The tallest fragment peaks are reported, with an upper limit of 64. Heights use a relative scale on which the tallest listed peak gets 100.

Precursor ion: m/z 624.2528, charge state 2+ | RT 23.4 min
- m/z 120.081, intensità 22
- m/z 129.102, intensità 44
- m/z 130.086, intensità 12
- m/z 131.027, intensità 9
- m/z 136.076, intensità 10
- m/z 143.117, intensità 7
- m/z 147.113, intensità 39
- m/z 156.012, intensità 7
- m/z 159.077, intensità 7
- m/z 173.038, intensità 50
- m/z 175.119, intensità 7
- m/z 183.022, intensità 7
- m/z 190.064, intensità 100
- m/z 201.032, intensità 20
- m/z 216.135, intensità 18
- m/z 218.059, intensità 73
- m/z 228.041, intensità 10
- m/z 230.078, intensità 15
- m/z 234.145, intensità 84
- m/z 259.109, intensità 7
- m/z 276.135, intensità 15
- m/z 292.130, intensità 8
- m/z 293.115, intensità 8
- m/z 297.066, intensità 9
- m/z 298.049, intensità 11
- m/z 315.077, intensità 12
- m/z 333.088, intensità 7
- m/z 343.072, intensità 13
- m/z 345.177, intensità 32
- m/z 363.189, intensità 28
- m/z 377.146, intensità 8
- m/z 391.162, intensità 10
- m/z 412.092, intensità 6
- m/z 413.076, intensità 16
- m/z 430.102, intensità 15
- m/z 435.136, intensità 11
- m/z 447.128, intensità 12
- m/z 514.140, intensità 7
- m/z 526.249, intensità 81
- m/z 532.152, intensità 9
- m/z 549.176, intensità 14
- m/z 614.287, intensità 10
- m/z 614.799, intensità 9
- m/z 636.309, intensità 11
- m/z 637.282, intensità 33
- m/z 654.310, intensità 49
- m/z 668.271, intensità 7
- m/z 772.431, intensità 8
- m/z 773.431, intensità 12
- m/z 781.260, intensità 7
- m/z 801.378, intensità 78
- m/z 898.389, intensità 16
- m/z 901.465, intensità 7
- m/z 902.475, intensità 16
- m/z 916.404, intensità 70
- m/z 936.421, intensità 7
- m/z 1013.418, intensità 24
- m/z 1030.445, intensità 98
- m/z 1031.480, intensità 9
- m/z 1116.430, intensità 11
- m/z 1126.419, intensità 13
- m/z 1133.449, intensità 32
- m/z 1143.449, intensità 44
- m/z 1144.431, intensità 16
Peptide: NCNDFQYESK (prob. 0.99)
Modifications: none
Chemical formula: C52H74N14O20S
Theoretical neutral mass: 1246.4925 Da
Mass error: -1.1 ppm
Bonds covered: 9 of 9
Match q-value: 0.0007
Observed mass: 1246.491 Da
Peak labels:
120.081 immonium F
129.102 y1-H2O
130.086 y1-NH3
136.076 immonium Y
147.113 y1
190.064 a2
201.032 b2-NH3
216.135 y2-H2O
218.059 b2
230.078 int ND
234.145 y2
276.135 int FQ
292.130 int QY
293.115 int YE
315.077 b3-NH3
333.088 int CND
345.177 y3-H2O
363.189 y3
377.146 int NDF
391.162 int DFQ
430.102 b4-NH3
447.128 b4
526.249 y4
637.282 y5-NH3
654.310 y5
801.378 y6
898.389 y7-H2O
916.404 y7
1013.418 y8-NH3
1030.445 y8
1116.430 y9-NH3
1133.449 y9

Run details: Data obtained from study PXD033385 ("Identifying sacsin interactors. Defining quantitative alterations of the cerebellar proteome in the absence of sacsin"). Species in the dataset: Homo sapiens and Mus musculus. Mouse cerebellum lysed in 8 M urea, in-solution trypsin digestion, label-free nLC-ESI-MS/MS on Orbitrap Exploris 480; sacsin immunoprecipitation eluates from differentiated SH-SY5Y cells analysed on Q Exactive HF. Sample conditions: strain: C57BL/6; material: cerebellum; genotype: wild type; extract: whole tissue lysate (8 M urea); method: Orbitrap Exploris 480. Peptides were produced with trypsin as the protease. Tandem mass spectra were obtained by HCD.